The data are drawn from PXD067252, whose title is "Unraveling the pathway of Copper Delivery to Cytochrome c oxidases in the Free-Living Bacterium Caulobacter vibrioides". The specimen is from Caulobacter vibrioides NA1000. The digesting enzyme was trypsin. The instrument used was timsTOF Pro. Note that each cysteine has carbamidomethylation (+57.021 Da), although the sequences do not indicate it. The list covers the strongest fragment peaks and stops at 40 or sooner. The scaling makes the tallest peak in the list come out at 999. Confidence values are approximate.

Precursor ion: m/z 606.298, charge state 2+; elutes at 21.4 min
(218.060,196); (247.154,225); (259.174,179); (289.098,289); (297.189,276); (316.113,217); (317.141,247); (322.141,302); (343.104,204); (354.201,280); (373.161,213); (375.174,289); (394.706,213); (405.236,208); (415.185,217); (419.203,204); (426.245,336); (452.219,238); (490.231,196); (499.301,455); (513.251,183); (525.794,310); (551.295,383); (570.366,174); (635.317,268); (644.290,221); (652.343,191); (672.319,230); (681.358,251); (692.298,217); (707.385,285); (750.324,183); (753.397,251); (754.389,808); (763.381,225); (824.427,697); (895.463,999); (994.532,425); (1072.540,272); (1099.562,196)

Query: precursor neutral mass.
Multiplying (m/z − 1.00728) by 2 gives a neutral mass of 1210.581 Da.

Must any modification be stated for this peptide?
No modifications to list.

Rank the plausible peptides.
GCVAATTVYNR - very strong

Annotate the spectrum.
b2	218.06
y4	551.30
y5-17	635.32
y5	652.34
y6	753.40
y7	824.43
y8	895.46
y9	994.53

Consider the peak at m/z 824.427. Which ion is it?
Peak m/z 824.427 -> y7: the last 7 residues (ATTVYNR), charge 1+.